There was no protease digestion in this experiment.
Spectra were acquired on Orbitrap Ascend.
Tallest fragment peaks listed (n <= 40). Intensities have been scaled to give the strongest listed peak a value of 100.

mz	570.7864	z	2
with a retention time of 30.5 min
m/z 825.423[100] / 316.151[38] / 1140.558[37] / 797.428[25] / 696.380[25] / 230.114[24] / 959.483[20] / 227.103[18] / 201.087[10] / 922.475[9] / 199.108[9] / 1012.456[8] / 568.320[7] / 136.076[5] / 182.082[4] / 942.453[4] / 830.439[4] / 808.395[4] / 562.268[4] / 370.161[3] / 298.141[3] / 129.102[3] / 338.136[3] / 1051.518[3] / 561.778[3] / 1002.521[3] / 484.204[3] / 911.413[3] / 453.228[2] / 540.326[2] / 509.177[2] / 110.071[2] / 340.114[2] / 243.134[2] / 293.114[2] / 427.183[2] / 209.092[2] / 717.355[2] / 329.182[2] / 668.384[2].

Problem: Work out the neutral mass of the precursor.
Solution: Result 1139.558 Da; calc: (m/z − 1.00728) × 2.

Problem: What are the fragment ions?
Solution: 316.151 -> y3 | 568.320 -> b5 | 696.380 -> b6 | 825.423 -> b7 | 922.475 -> b8 | 1051.518 -> b9 | 201.087 -> y2-H2O | 298.141 -> y3-H2O | 427.183 -> y4-H2O | 808.395 -> b7-NH3 | 453.228 -> b8-NH3++ | 540.326 -> a5 | 668.384 -> a6 | 797.428 -> a7 | 561.778 -> p-H2O++ | 562.268 -> p-NH3++ | 1140.558 -> p | 199.108 -> int(EP-CO) | 209.092 -> int(EP-H2O) | 227.103 -> int(EP) | 484.204 -> int(QEPE)

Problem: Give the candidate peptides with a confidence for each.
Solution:
- SPRNIQEPEA	0.99

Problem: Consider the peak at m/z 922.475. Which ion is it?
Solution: The signal at m/z 922.475 is annotated b8: the first 8 residues (SPRNIQEP), charge 1+.

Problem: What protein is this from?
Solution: Kinesin-like protein KIF26B (KIF26B, Q2KJY2), residues 1400 to 1409.